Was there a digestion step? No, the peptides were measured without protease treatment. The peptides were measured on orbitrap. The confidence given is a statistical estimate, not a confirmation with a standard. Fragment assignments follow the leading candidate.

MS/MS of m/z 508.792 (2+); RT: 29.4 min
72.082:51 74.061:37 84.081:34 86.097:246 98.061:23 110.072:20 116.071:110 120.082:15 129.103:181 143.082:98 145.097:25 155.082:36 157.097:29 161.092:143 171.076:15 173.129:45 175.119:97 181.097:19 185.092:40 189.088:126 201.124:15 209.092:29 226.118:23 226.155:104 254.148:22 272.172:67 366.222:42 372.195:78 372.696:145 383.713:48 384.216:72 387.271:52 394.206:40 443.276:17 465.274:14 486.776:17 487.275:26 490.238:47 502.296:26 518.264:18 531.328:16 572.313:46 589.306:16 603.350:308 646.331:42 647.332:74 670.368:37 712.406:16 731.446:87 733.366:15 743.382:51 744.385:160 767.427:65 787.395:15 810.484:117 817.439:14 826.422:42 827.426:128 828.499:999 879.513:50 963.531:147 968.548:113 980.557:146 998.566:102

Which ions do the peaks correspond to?
Imm-V: 72.082
Imm-T: 74.061
Imm-K-NH3: 84.081
Imm-L/I: 86.097
a2: 161.092
b2-H2O: 171.076
y1: 175.119
b2: 189.088
int PK: 226.155
y6²⁺: 366.222
y3: 387.271
y8²⁺: 465.274
y4: 502.296
y5: 603.350
y6: 731.446
y7-H2O: 810.484
y7: 828.499

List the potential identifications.
1. STPKTDVLR (99%)

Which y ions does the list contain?
y1, y3, y4, y5, y6, y7 and y8.

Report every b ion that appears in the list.
b2.

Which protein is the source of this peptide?
Tumor necrosis factor receptor superfamily member 14 (TNFRSF14, Q92956), residues 14 to 22.

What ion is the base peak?
Peak m/z 828.499 -> y7: the last 7 residues (PKTDVLR), charge 1+.